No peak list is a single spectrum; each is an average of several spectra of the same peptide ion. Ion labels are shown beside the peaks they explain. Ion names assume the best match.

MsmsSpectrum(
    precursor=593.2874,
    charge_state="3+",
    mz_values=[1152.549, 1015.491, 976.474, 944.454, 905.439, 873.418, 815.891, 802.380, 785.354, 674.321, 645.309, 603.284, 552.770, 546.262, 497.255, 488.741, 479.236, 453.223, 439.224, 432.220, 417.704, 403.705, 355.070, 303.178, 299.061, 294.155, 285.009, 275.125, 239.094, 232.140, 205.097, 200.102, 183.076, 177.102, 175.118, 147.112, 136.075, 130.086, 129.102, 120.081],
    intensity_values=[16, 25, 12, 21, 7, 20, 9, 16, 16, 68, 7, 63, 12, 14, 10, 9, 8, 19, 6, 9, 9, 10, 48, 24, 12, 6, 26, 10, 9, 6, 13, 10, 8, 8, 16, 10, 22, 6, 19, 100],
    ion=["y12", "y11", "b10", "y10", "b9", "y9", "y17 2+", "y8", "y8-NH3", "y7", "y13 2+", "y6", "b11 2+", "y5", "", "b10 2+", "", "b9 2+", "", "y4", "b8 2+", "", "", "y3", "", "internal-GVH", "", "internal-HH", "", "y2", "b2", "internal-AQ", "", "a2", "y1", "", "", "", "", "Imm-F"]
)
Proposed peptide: FGQGVHHAAAQAGNEAGR
Reliability: 99%
Modifications: none; Formula: C74H112N28O24; Intensity explained: 74%; Bond coverage: 15 of 17

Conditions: Organism: Homo sapiens. MS2 fragmentation method: HCD.